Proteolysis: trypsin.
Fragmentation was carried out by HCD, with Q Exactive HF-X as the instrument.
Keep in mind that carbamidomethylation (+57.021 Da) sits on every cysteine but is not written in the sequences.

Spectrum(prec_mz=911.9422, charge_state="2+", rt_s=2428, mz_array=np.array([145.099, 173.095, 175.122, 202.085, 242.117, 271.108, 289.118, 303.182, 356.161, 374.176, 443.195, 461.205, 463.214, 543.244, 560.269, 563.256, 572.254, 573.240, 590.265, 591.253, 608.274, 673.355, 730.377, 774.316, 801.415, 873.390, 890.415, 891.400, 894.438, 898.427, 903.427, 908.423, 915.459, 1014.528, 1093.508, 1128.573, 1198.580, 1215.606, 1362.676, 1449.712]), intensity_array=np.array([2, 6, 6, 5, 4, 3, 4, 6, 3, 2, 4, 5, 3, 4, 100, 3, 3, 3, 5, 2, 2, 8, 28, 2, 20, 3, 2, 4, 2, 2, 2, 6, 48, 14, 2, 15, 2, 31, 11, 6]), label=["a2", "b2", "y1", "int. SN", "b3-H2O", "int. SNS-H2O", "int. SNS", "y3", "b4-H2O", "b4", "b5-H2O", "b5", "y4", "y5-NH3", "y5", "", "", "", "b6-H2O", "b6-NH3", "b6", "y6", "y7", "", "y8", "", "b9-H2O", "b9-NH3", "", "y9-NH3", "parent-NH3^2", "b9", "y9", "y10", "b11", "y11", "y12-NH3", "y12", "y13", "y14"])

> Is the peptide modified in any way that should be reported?
Modifications to report: none.

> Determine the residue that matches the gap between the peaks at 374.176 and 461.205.
A residue mass of 87.032, that of serine (S), matches the observed gap of 87.029.

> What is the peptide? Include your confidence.
ATSNSFSNVNAGLPCGAR (confident)

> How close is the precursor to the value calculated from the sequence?
That is an error of +14.8 ppm, since the calculated m/z is 911.9287.

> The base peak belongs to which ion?
m/z 560.269, ion y5, the last 5 residues (PCGAR), charge 1+.

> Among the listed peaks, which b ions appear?
b2, b4, b5, b6, b9 and b11.